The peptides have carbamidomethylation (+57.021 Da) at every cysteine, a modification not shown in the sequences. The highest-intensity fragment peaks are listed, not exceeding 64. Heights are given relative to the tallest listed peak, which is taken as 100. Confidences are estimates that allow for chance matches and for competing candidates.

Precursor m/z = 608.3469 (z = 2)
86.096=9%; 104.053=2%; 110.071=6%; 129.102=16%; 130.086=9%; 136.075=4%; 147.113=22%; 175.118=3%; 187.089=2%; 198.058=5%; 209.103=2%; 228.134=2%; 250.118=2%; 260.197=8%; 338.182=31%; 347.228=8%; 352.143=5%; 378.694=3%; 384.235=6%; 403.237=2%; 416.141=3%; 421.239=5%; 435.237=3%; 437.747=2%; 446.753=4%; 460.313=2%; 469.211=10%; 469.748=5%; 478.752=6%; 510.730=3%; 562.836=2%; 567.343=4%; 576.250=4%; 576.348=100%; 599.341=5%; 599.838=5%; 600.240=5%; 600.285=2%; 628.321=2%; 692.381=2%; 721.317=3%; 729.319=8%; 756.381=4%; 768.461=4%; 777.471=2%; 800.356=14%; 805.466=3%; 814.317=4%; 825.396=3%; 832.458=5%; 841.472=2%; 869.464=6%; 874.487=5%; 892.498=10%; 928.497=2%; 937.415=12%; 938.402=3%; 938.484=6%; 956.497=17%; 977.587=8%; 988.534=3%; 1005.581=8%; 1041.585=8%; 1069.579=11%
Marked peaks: y1 +K 147.113, y2 +I 260.197, y3 +S 347.228, y4 +L 460.313, y7 +PM[+15.9949]Q 832.458, b2 +LN 228.134, b3 +R 384.235, b5 +PM[+15.9949] 628.321, b6 +Q 756.381, b6^2 378.694, b7 +L 869.464, b7^2 435.237, b8 +S 956.497, b8^2 478.752, b9 +I 1069.579, y1-H2O 129.102, y1-NH3 130.086, y7-CH4SO 768.461, b6-CH4SO 692.381, b7-CH4SO 805.466, b8-CH4SO 892.498, b8-H2O 938.484, b8-H2O^2 469.748, b9-CH4SO 1005.581, a7 841.472, a8 928.497, a9 1041.585, parent-CH4SO^2 576.348, parent-H2O^2 599.341, parent-NH3^2 599.838, Imm-L/I 86.096, Imm-M 104.053
Possible peptides:
* LNRPM[+15.9949]QLSIK (prob. 0.99)
PTMs: oxidation on M5
Molecular formula: C52H94N16O15S
Theoretical neutral mass: 1214.6805 Da
Precursor mass error: -1.1 ppm
Neutral mass: 1214.679 Da
Likely co-fragmented peptide: MM[+15.9949]HAEFDYR/2 at m/z 608.25, with y1 175.118, y2 338.182, b3 416.141, y5 729.319, y6 800.356, y7 937.415

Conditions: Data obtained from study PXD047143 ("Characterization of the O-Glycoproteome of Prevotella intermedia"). The sample derives from Prevotella intermedia ATCC 25611 = DSM 20706. Conditions of this sample: strain: ATCC 25611. The protease here was trypsin. Measurements were performed with Orbitrap Fusion Lumos as the instrument.